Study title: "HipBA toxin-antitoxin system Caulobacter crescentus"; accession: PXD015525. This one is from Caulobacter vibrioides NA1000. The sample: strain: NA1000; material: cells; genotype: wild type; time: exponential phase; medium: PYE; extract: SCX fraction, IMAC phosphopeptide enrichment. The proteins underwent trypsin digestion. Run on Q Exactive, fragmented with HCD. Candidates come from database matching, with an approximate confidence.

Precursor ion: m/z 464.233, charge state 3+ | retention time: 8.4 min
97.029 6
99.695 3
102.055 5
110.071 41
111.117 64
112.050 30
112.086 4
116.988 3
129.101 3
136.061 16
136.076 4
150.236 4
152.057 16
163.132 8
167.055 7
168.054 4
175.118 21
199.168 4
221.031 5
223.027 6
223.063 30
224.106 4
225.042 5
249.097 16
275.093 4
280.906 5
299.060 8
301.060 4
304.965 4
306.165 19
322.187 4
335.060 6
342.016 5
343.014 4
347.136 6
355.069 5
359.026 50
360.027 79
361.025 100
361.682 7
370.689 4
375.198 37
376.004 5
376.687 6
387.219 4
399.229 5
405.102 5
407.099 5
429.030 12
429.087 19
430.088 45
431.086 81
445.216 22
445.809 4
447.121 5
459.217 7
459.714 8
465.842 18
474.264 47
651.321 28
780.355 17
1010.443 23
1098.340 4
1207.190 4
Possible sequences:
1. LERHDEHVAER (confidence 0.99)
Modified residues: none
Protein match: Ribosomal RNA small subunit methyltransferase I (rsmI, A0A0H3C5A7)
Residues: 67-77
Protein's organism: Caulobacter vibrioides
Neutral mass: 1389.677 Da
Residues whose order the peaks leave open: L1-R3, H4-D5, A9-E10
Marked peaks:
97.029 6 unassigned
99.695 3 unassigned
102.055 5 immonium E
110.071 41 immonium H
111.117 64 unassigned
112.050 30 unassigned
112.086 4 immonium R-NH3
116.988 3 unassigned
129.101 3 unassigned
136.061 16 unassigned
136.076 4 unassigned
150.236 4 unassigned
152.057 16 unassigned
163.132 8 unassigned
167.055 7 unassigned
168.054 4 unassigned
175.118 21 y1
199.168 4 unassigned
221.031 5 unassigned
223.027 6 unassigned
223.063 30 unassigned
224.106 4 unassigned
225.042 5 unassigned
249.097 16 unassigned
275.093 4 unassigned
280.906 5 unassigned
299.060 8 unassigned
301.060 4 unassigned
304.965 4 unassigned
306.165 19 y5 2+
322.187 4 unassigned
335.060 6 unassigned
342.016 5 unassigned
343.014 4 unassigned
347.136 6 unassigned
355.069 5 unassigned
359.026 50 unassigned
360.027 79 unassigned
361.025 100 unassigned
361.682 7 y6-H2O 2+
370.689 4 y6 2+
375.198 37 y3
376.004 5 unassigned
376.687 6 unassigned
387.219 4 unassigned
399.229 5 b3
405.102 5 unassigned
407.099 5 unassigned
429.030 12 unassigned
429.087 19 unassigned
430.088 45 unassigned
431.086 81 unassigned
445.216 22 unassigned
445.809 4 unassigned
447.121 5 unassigned
459.217 7 b7 2+
459.714 8 unassigned
465.842 18 unassigned
474.264 47 y4
651.321 28 b5
780.355 17 b6
1010.443 23 unassigned
1098.340 4 unassigned
1207.190 4 unassigned